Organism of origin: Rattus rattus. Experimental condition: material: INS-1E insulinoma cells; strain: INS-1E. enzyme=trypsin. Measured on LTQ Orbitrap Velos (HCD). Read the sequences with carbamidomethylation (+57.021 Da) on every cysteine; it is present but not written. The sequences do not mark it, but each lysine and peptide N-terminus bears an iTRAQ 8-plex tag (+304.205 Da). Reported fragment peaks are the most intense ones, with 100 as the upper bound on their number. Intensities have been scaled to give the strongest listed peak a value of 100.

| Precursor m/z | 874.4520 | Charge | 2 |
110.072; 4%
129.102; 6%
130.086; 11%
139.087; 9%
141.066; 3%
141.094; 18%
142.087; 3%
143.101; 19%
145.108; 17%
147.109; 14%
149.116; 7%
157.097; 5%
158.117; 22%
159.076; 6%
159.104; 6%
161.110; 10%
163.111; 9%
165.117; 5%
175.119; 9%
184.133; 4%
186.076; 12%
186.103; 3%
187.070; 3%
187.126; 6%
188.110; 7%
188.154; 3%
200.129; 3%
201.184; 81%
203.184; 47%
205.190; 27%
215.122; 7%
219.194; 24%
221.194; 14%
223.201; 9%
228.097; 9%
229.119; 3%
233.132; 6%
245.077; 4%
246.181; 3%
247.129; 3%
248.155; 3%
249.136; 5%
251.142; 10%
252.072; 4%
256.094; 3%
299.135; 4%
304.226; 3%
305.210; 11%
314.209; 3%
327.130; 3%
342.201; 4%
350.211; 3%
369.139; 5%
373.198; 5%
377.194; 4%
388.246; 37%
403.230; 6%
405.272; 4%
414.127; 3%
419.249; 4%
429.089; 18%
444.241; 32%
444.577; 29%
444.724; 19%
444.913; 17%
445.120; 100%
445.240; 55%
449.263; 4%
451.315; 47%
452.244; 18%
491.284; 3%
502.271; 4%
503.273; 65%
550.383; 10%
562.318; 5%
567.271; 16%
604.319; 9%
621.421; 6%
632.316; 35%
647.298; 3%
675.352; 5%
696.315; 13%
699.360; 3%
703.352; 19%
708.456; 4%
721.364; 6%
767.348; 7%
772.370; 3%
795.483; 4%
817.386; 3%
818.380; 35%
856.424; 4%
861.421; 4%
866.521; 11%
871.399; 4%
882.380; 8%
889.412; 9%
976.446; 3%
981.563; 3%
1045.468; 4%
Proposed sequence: M[+15.9949]DEADASSAVK
Assignment confidence: probable
PTMs: oxidation on M1
Formula: C58[13C]14H122N18[15N]2O27S
Theoretical neutral mass: 1746.8919 Da
Share of listed intensity explained: 27%
Bond coverage: 10 of 10
Protein: TAR DNA-binding protein 43 (Tardbp, A0A8I6GLU8)
Protein positions: 85-95
Order taken from the database: none
Explained peaks: 451.315 is y1; 550.383 is y2; 621.421 is y3; 708.456 is y4; 795.483 is y5; 866.521 is y6; 981.563 is y7; 491.284 is y7^2; 452.244 is b1; 567.271 is b2; 696.315 is b3; 767.348 is b4; 882.380 is b5; 503.273 is b2-CH4SO; 632.316 is b3-CH4SO; 703.352 is b4-CH4SO; 818.380 is b5-CH4SO; 889.412 is b6-CH4SO; 976.446 is b7-CH4SO; 305.210 is intact tag